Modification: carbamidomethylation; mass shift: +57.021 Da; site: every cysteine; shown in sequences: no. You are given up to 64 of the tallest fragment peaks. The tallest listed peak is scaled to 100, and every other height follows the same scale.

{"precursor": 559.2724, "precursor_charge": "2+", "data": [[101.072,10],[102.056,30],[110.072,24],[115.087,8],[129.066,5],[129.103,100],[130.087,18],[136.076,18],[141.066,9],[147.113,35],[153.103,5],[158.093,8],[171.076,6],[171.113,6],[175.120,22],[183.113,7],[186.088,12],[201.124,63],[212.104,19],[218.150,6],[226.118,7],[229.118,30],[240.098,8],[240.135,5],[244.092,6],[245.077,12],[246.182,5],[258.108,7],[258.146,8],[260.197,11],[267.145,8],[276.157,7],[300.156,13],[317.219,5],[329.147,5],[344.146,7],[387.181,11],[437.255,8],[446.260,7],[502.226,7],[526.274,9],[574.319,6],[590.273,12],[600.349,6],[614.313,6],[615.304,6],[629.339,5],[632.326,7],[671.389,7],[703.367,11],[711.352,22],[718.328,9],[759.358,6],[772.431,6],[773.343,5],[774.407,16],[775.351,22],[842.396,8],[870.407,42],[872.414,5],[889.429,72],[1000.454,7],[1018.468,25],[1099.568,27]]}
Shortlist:
  VEDAEQEAVK 99%
Modified residues: none; Formula: C46H76N12O20; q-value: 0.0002
Assignments: 129.10 = y1-18, 889.43 = y8, 201.12 = a2, 147.11 = y1, 229.12 = b2, 102.06 = imm E, 1018.47 = y9, 130.09 = y1-17, 774.41 = y7, 300.16 = int. EAV, 703.37 = y6, 101.07 = imm Q, 446.26 = y4, 1000.45 = y9-18, 344.15 = b3, 574.32 = y5, 329.15 = int. AEQ, 317.22 = y3, 246.18 = y2

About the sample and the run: In terms of species, the sample is from Trypanosoma brucei. Experimental condition: material: cells; time: bloodstream form. The protease here was trypsin. Spectra were acquired on Q Exactive. Multiply charged fragments may be listed at their singly charged m/z, since the data were charge-deconvoluted.